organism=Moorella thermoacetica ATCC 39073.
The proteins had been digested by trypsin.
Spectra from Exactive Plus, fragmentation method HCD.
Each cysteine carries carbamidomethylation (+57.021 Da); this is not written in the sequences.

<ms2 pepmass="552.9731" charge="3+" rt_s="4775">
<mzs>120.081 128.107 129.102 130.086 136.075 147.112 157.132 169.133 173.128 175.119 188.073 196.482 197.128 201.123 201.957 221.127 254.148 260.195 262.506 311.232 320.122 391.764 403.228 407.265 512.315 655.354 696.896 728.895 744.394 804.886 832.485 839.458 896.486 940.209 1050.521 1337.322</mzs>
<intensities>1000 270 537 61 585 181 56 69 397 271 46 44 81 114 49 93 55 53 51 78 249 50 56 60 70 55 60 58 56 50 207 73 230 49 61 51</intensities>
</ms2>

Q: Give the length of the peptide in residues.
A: Its length is 15 residues.

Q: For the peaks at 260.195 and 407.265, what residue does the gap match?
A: The distance between the peaks is 147.070, which fits the residue mass of phenylalanine (F), 147.068.

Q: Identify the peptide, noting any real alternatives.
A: {"VTFGDLKGTLM(ox)AFLK": 0.99}

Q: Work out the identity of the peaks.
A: immonium F at 120.081, y1-H2O at 129.102, a2 at 173.128, internal-FGD at 320.122, y8 at 896.486, y8-CH4SO at 832.485, y1 at 147.112, b2 at 201.123, y7 at 839.458, y1-NH3 at 130.086, y3 at 407.265, y13-CH4SO²⁺ at 696.896, y13²⁺ at 728.895, b7-NH3 at 744.394, y12²⁺ at 655.354, y2 at 260.195

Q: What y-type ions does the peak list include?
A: y1, y2, y3, y7, y8, y12 and y13.

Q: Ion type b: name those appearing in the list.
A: b2.

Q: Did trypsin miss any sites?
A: The sequence shows 1: after K7.

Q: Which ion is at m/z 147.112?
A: For m/z 147.112, the assignment is y1: the last residue (K), charge 1+.